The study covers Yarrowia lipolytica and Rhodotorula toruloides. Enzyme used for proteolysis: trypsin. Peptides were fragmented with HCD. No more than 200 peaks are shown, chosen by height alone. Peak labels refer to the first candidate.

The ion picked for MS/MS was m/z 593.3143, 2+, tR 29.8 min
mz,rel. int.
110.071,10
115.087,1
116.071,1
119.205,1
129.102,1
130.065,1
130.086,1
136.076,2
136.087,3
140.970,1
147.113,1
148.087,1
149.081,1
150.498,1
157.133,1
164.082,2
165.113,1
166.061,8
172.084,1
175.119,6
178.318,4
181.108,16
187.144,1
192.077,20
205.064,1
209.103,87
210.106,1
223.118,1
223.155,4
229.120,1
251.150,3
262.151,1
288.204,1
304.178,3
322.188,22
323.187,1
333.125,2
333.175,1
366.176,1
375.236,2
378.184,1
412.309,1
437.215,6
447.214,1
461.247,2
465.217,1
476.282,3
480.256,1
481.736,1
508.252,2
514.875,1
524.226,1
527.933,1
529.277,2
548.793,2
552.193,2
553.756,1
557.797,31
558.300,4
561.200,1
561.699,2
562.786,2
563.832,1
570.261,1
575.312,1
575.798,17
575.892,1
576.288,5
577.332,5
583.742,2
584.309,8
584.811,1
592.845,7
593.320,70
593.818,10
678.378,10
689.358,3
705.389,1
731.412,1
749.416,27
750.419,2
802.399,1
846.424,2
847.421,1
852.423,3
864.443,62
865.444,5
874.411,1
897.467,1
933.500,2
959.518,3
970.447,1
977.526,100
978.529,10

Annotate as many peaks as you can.
977.53 (y9), 209.10 (b2), 593.32 (prec²⁺), 864.44 (y8), 557.80 (y10²⁺), 749.42 (y7), 322.19 (b3), 181.11 (a2), 978.53 (y9 isotope), 593.82 (prec²⁺ isotope), 110.07 (imm H), 678.38 (y6), 584.31 (prec-H2O²⁺), 437.22 (b4), 175.12 (y1), 865.44 (y8 isotope), 577.33 (y5), 223.16 (int(HL-CO)), 558.30 (y10²⁺ isotope), 251.15 (int(HL)), 959.52 (y9-H2O), 476.28 (y4), 304.18 (b3-H2O), 846.42 (y8-H2O), 508.25 (b5), 548.79 (y10-H2O²⁺), 375.24 (y3), 750.42 (y7 isotope), 210.11 (b2 isotope), 847.42 (y8-H2O isotope), 480.26 (a5), 262.15 (y2), 366.18 (int(HLD)), 731.41 (y7-H2O), 229.12 (int(LD)), 584.81 (prec-H2O²⁺ isotope)

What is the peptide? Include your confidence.
AHLDATTTLSR
ID confidence: very strong

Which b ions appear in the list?
b2, b3, b4 and b5.

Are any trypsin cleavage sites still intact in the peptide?
Missed sites: 0.

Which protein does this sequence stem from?
ATP synthase subunit beta (RHTO0S_15e02234g, A0A061BL56, Rhodotorula toruloides), residues 385 to 395 (not unique: other genes encoding it, 2).

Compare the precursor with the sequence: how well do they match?
The calculated m/z is 593.3148, so the error is -0.8 ppm.